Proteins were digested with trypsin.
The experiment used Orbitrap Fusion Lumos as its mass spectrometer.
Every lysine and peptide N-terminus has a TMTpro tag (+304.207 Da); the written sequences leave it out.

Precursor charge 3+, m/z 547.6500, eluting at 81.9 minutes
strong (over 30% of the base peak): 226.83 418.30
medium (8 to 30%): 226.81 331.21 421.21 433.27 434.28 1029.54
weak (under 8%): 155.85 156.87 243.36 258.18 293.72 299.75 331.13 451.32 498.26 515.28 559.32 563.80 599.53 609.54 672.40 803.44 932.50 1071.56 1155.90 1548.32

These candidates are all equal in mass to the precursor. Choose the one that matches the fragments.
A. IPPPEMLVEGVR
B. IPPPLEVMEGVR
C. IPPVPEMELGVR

Choice A, IPPPEMLVEGVR. In terms of matched b and y ions, the counts are 9 for A, 6 for B and 5 for C.

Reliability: 99%
Interpreted peaks: 331.21 (y3); 559.32 (y5); 672.40 (y6); 803.44 (y7); 932.50 (y8); 1029.54 (y9); 515.28 (y9(2+)); 563.80 (y10(2+)); 418.30 (b1); 421.21 (PPPE internal)